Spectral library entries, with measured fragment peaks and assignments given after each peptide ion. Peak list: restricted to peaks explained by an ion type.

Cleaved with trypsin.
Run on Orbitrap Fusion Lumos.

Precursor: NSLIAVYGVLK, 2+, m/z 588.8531
MZ 129.102 ab 9 assignment y1-H2O
MZ 130.086 ab 4 assignment y1-NH3
MZ 136.076 ab 9 assignment imm Y
MZ 147.112 ab 9 assignment y1
MZ 173.129 ab 5 assignment internal SL-CO
MZ 174.087 ab 18 assignment a2
MZ 184.072 ab 7 assignment b2-H2O
MZ 185.128 ab 3 assignment internal IA
MZ 185.165 ab 5 assignment internal VL-CO
MZ 199.181 ab 8 assignment internal LI-CO
MZ 201.123 ab 4 assignment internal SL
MZ 202.082 ab 30 assignment b2
MZ 213.160 ab 3 assignment internal VL
MZ 227.175 ab 4 assignment internal LI
MZ 242.186 ab 3 assignment y2-H2O
MZ 260.197 ab 17 assignment y2
MZ 287.171 ab 7 assignment a3
MZ 297.156 ab 23 assignment b3-H2O
MZ 298.140 ab 10 assignment b3-NH3
MZ 315.167 ab 55 assignment b3
MZ 320.161 ab 12 assignment internal VYG
MZ 359.266 ab 6 assignment y3
MZ 391.198 ab 19 assignment internal AVYG
MZ 416.287 ab 18 assignment y4
MZ 419.232 ab 3 assignment internal VYGV
MZ 433.246 ab 3 assignment internal YGVL
MZ 579.351 ab 41 assignment y5
MZ 678.420 ab 27 assignment y6
MZ 749.455 ab 100 assignment y7
MZ 862.541 ab 72 assignment y8
MZ 975.622 ab 15 assignment y9
Confidence: 99%

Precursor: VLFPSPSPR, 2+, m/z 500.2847
MZ 120.080 ab 15 assignment imm F
MZ 157.097 ab 4 assignment internal PS-CO
MZ 175.119 ab 3 assignment y1
MZ 185.092 ab 6 assignment internal PS
MZ 185.165 ab 23 assignment a2
MZ 213.160 ab 24 assignment b2
MZ 217.134 ab 2 assignment internal FP-CO
MZ 245.128 ab 3 assignment internal FP
MZ 255.145 ab 4 assignment y2-NH3
MZ 332.160 ab 1 assignment internal FPS
MZ 369.178 ab 1 assignment internal PSPS
MZ 439.232 ab 2 assignment y4-NH3
MZ 456.257 ab 23 assignment y4
MZ 525.279 ab 4 assignment y5-H2O
MZ 543.289 ab 16 assignment y5
MZ 622.329 ab 3 assignment y6-H2O
MZ 623.316 ab 3 assignment y6-NH3
MZ 640.341 ab 100 assignment y6
MZ 770.387 ab 2 assignment y7-NH3
MZ 787.410 ab 33 assignment y7
MZ 900.494 ab 3 assignment y8
Confidence: 99%

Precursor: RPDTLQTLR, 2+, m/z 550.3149
MZ 157.109 ab 1 assignment y1-H2O
MZ 175.119 ab 3 assignment y1
MZ 254.162 ab 1 assignment b2
MZ 369.189 ab 3 assignment b3
MZ 541.310 ab 2 assignment precursor-H2O^2
MZ 583.321 ab 1 assignment b5
MZ 711.380 ab 2 assignment b6
MZ 731.444 ab 7 assignment y6
MZ 794.417 ab 2 assignment b7-H2O
MZ 812.430 ab 3 assignment b7
MZ 829.442 ab 2 assignment y7-NH3
MZ 846.470 ab 3 assignment y7
MZ 897.522 ab 2 assignment a8
MZ 925.512 ab 3 assignment b8
MZ 943.519 ab 9 assignment y8
MZ 1099.622 ab 100 assignment precursor
Confidence: 99%

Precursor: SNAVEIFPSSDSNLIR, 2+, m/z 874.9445
MZ 143.116 ab 4 assignment internal AV-CO
MZ 171.113 ab 5 assignment internal AV
MZ 175.119 ab 15 assignment y1
MZ 202.082 ab 26 assignment b2
MZ 229.118 ab 3 assignment internal VE
MZ 270.192 ab 4 assignment y2-H2O
MZ 273.119 ab 36 assignment b3
MZ 300.155 ab 4 assignment internal AVE
MZ 344.192 ab 9 assignment a4
MZ 372.188 ab 6 assignment b4
MZ 483.220 ab 3 assignment b5-H2O
MZ 501.231 ab 7 assignment b5
MZ 602.361 ab 24 assignment y5
MZ 804.423 ab 5 assignment y7
MZ 891.449 ab 6 assignment y8
MZ 971.473 ab 5 assignment y9-NH3
MZ 988.503 ab 100 assignment y9
MZ 1117.570 ab 5 assignment y10-H2O
MZ 1118.548 ab 5 assignment y10-NH3
MZ 1135.573 ab 60 assignment y10
MZ 1248.660 ab 22 assignment y11
MZ 1359.700 ab 5 assignment y12-H2O
MZ 1377.700 ab 23 assignment y12
MZ 1476.771 ab 6 assignment y13
Confidence: 99%

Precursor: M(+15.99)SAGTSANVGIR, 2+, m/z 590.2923
MZ 175.119 ab 34 assignment y1
MZ 207.081 ab 13 assignment a2
MZ 235.076 ab 28 assignment b2
MZ 345.226 ab 14 assignment y3
MZ 716.408 ab 51 assignment y7
MZ 817.456 ab 29 assignment y8
MZ 874.479 ab 100 assignment y9
MZ 927.497 ab 12 assignment y10-H2O
MZ 945.513 ab 60 assignment y10
MZ 1032.539 ab 20 assignment y11
Confidence: 99%

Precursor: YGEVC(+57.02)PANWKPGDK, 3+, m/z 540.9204
MZ 147.112 ab 9 assignment y1
MZ 159.077 ab 3 assignment internal GE-CO
MZ 169.097 ab 3 assignment internal PA
MZ 187.071 ab 9 assignment internal GE
MZ 193.097 ab 6 assignment a2
MZ 221.092 ab 15 assignment b2
MZ 232.111 ab 3 assignment internal VC(+57.02)-CO
MZ 260.106 ab 5 assignment internal VC(+57.02)
MZ 262.141 ab 3 assignment y2
MZ 283.140 ab 7 assignment internal PAN
MZ 286.140 ab 8 assignment internal GEV
MZ 301.128 ab 3 assignment internal NW
MZ 329.127 ab 4 assignment internal C(+57.02)PA
MZ 350.134 ab 15 assignment b3
MZ 398.204 ab 3 assignment y4-H2O
MZ 416.214 ab 42 assignment y4
MZ 443.172 ab 3 assignment internal C(+57.02)PAN
MZ 446.171 ab 3 assignment internal GEVC(+57.02)
MZ 449.203 ab 3 assignment b4
MZ 458.237 ab 3 assignment y8^2
MZ 469.219 ab 4 assignment internal PANW
MZ 544.307 ab 13 assignment y5
MZ 577.775 ab 3 assignment y10-H2O^2
MZ 597.313 ab 12 assignment internal PANWK
MZ 609.232 ab 3 assignment b5
MZ 730.383 ab 11 assignment y6
MZ 827.406 ab 3 assignment y7-NH3
MZ 844.428 ab 17 assignment y7
MZ 915.463 ab 9 assignment y8
MZ 995.493 ab 5 assignment y9-NH3
MZ 1012.516 ab 100 assignment y9
MZ 1155.525 ab 13 assignment y10-NH3
MZ 1172.547 ab 53 assignment y10
MZ 1457.685 ab 7 assignment y13
Confidence: 99%